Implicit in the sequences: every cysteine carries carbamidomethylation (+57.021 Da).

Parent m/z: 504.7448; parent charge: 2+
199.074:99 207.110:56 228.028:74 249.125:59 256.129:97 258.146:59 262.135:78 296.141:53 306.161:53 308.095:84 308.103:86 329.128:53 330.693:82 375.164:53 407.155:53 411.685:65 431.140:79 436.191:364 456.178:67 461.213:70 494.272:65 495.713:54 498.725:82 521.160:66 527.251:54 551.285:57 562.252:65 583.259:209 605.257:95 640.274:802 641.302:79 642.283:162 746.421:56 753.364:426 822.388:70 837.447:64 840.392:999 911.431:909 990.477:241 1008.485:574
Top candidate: PASIGFCEK
Reliability: almost certain
Other contenders: none found
Chemical formula: C44H69N11O14S; Mass error: +0.4 ppm; Explained intensity: 66%; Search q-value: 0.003; Taxon: Caulobacter vibrioides; Measured neutral mass: 1007.475 Da
Fragment assignments: 436.191 (y3), 583.259 (y4), 640.274 (y5), 753.364 (y6), 840.392 (y7), 911.431 (y8), 256.129 (b3), 258.146 (y2-H2O), 822.388 (y7-H2O), 1008.485 (precursor)

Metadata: The sample originates from Caulobacter vibrioides NA1000. Recorded for this sample: strain: NA1000; material: whole cells. Enzyme: trypsin. The spectra were recorded on timsTOF Pro.